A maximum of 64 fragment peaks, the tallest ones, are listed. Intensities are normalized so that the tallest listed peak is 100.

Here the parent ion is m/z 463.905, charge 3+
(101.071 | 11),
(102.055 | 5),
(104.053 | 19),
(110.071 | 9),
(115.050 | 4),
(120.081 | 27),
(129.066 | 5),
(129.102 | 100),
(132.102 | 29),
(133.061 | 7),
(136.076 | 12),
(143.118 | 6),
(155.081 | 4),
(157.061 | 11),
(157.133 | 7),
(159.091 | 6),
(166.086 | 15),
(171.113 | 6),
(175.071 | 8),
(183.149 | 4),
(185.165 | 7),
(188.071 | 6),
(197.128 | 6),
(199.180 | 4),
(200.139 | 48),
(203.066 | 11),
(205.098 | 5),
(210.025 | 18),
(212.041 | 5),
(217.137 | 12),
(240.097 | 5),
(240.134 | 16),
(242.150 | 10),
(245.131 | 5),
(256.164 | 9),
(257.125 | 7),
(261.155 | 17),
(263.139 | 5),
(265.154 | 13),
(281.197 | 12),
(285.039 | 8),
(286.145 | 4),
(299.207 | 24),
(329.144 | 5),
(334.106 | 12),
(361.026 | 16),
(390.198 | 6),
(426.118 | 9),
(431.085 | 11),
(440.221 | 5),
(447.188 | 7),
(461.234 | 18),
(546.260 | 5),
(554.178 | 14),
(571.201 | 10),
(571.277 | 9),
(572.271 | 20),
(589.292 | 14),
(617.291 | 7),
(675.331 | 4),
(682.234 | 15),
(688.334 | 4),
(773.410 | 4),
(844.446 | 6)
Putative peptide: SDMIVAAIQAEKN
Conf.: firm, 99%
Other possibilities: nothing close
Bond coverage: 11 of 12
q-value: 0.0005
Source protein: Histone H1.0 (H1-0, P07305)
Position in protein: 29-41
Protein's organism: Homo sapiens
Residues whose order the peaks leave open: S1-D2
Explained peaks: 133.06 [y1]; 261.16 [y2]; 390.20 [y3]; 461.23 [y4]; 589.29 [y5]; 773.41 [y7]; 844.45 [y8]; 203.07 [b2]; 334.11 [b3]; 447.19 [b4]; 546.26 [b5]; 617.29 [b6]; 688.33 [b7]; 115.05 [y1-H2O]; 571.28 [y5-H2O]; 572.27 [y5-NH3]; 286.15 [y5-H2O++]; 175.07 [a2]; 242.15 [int. VAA]; 256.16 [int. AAI]; 329.14 [int. QAE]; 101.07 [imm. Q]; 102.06 [imm. E]; 104.05 [imm. M]

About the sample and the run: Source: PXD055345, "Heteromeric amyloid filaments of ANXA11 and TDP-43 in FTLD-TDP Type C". Taxonomy: Homo sapiens. Sample conditions: material: prefrontal cortex, sarkosyl-insoluble filament extract; clinical group: FTLD-TDP type C; extract: sarkosyl-insoluble, chymotrypsin digest; fraction: 2. Proteolysis: chymotrypsin. Instrument and fragmentation method: Q Exactive Plus, HCD.